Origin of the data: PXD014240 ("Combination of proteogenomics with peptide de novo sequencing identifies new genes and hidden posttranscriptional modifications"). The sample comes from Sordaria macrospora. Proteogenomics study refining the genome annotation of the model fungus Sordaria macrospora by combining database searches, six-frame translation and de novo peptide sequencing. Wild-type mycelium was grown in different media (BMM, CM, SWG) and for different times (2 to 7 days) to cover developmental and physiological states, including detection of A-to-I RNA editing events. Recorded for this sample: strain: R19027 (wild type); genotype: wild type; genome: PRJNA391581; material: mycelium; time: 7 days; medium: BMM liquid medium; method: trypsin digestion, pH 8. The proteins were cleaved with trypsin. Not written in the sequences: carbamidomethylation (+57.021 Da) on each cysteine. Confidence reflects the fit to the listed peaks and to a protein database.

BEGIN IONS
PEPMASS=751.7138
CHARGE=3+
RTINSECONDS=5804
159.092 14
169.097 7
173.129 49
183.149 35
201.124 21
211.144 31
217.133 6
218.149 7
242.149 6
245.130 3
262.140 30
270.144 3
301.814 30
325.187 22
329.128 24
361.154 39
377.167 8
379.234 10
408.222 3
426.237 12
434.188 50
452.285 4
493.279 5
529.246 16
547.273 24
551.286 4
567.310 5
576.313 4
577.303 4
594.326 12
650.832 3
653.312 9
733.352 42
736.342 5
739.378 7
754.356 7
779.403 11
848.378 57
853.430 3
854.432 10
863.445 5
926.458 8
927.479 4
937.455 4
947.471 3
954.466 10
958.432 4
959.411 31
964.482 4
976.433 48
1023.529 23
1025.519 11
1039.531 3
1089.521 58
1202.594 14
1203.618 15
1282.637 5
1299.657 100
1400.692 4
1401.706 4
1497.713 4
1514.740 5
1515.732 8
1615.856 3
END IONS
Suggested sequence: SLCPAPLNTPLLQDWLGDDK
Reliability: near certain
PTMs: only the fixed ones | Elemental formula: C100H157N25O32S | Precursor mass error: +2.2 ppm | Bonds covered: 15 of 19 | Observed mass: 2252.120 Da | Stretches of unproven order: S1-L2, P4-A5, P6-L7, D19-K20
Interpreted peaks: 1299.657 [y11]; 1089.521 [y9]; 848.378 [y7]; 434.188 [y4]; 173.129 [a2]; 976.433 [y8]; 733.352 [y6]; 361.154 [b3]; 183.149 [int PL-CO]; 211.144 [int PL]; 959.411 [y8-NH3]; 262.140 [y2]; 547.273 [y5]; 329.128 [int CPA]; 325.187 [int PLN]; 201.124 [b2]; 529.246 [b5]; 1202.594 [y10]; 159.092 [immonium W]; 594.326 [int PAPLNT]; 426.237 [int PLNT]; 379.234 [int PAPL]; 854.432 [y15-NH3^2]; 954.466 [b9]; 377.167 [y3]; 1515.732 [y13 isotope]; 739.378 [b7]; 169.097 [int PA]; 242.149 [int LQ]; 493.279 [int PAPLN]; 1514.740 [y13]; 567.310 [int PLLQD]; 1282.637 [y11-NH3]; 1497.713 [y13-NH3]; 1401.706 [y12 isotope]; 958.432 [y8-H2O]; 452.285 [int PLLQ]; 1400.692 [y12]; 853.430 [b8]